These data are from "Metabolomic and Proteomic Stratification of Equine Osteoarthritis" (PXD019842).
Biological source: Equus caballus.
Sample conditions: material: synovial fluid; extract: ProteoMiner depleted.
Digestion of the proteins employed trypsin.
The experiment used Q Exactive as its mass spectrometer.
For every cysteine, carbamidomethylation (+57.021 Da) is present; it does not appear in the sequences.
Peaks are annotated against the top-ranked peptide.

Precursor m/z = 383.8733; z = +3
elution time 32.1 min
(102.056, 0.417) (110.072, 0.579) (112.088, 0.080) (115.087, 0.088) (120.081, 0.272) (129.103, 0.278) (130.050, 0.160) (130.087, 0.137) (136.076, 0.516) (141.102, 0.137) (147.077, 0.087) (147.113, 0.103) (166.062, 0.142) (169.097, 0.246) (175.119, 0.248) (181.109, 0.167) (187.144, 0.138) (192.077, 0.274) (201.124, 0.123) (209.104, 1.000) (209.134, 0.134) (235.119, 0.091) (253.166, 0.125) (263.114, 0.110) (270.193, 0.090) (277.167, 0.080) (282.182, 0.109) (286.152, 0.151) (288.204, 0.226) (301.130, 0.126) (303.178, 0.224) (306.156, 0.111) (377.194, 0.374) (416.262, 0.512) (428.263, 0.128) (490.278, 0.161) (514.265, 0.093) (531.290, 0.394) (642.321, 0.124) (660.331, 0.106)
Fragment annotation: 147.08: y1 +Q; 303.18: y2 +R; 416.26: y3 +L; 531.29: y4 +D; 660.33: y5 +E; 209.10: b2 +AH; 306.16: b3 +P; 377.19: b4 +A; 490.28: b5 +L; 130.05: y1-NH3; 286.15: y2-NH3; 514.27: y4-NH3; 642.32: y5-H2O; 181.11: a2; 141.10: internal-PA-CO; 169.10: internal-PA; 235.12: internal-HP; 270.19: internal-LR; 282.18: internal-PAL; 102.06: imm. E; 110.07: imm. H; 112.09: imm. R-NH3
Potential peptides:
#1 AHPALEDLRQ	secure
PTMs: none; Error: +3.7 ppm; Bonds covered: 8 of 9; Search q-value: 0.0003; Taxon: Equus caballus; Precursor neutral mass: 1148.598 Da; Peptide ends: one end was not made by the enzyme; Order taken from the database: A1-H2